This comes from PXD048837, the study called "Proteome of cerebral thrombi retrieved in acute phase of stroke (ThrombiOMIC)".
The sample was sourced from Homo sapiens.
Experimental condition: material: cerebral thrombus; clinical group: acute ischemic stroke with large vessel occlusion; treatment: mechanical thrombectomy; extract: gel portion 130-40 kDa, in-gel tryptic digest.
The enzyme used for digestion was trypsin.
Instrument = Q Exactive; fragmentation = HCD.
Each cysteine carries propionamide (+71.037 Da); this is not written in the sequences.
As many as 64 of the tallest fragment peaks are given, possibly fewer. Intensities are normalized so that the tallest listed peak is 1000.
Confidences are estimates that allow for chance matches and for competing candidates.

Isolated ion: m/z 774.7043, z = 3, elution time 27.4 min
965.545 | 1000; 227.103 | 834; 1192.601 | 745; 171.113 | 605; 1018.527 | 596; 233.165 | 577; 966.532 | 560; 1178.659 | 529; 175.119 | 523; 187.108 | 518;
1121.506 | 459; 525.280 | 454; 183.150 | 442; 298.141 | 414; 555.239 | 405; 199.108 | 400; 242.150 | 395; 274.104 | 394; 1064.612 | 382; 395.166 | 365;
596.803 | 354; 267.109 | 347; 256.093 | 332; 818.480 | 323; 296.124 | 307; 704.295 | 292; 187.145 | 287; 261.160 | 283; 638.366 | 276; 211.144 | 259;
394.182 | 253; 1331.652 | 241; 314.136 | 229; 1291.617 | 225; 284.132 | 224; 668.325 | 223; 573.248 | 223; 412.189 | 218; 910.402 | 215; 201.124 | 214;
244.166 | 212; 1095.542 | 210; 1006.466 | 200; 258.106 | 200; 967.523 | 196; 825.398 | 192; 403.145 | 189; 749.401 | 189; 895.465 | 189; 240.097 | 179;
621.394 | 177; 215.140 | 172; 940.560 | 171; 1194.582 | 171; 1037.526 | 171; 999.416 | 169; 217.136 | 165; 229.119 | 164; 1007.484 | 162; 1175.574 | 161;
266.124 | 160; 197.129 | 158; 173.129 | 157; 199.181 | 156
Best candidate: AVASEDMPESLPEAEQLLQQH
Reliability: 99%
Mods: none | Chemical formula: C98H156N26O37S | Calculated mass: 2321.0845 Da | Precursor error: +2.8 ppm | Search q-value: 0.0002 | Termini: one end was not made by the enzyme
Fragment matches: 171.11: b2, 242.15: b3, 266.12: y2-H2O, 267.11: y2-NH3, 284.13: y2, 296.12: internal PES-H2O, 298.14: internal PEA, 314.14: internal PES, 394.18: y3-H2O, 395.17: y3-NH3, 403.15: internal ASED, 412.19: y3, 525.28: y4, 555.24: b6-H2O, 573.25: b6, 596.80: y10++, 638.37: y5, 668.33: internal PEAEQL, 704.30: b7, 749.40: y6-NH3, 895.47: y7, 999.42: b10-H2O, 1095.54: y9, 1175.57: y10-NH3, 1192.60: y10